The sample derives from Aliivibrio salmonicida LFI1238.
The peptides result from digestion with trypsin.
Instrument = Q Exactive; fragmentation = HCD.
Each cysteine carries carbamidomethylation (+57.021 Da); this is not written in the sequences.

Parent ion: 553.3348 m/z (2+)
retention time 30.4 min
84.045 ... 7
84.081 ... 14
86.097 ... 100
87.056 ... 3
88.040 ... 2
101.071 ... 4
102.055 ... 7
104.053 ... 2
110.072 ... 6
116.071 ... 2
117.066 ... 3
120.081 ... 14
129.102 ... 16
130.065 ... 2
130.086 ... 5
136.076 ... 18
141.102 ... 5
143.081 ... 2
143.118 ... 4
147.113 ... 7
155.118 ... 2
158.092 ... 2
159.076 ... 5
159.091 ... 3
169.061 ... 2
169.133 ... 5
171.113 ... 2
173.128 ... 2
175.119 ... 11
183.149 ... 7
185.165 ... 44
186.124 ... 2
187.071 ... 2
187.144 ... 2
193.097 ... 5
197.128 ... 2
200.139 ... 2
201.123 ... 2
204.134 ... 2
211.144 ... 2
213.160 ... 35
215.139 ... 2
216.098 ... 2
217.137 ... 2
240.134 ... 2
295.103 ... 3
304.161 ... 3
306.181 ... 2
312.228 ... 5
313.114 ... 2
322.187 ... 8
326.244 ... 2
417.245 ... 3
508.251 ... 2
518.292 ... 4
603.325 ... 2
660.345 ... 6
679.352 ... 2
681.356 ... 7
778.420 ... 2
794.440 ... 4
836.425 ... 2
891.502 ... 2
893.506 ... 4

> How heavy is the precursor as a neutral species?
Using (m/z − 1.00728) × 2, the mass is 1104.655 Da.

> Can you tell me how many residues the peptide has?
Residues: 11.

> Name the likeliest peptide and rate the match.
VLVIYGGGSIK
Confidence: 99%

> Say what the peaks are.
147.113 [y1]; 518.292 [y6]; 681.356 [y7]; 794.440 [y8]; 893.506 [y9]; 213.160 [b2]; 312.228 [b3]; 129.102 [y1-H2O]; 130.086 [y1-NH3]; 185.165 [a2]; 173.128 [int(SI-CO)]; 201.123 [int(SI)]; 326.244 [int(LVI)]; 84.081 [imm. K-NH3]; 86.097 [imm. L/I]; 136.076 [imm. Y]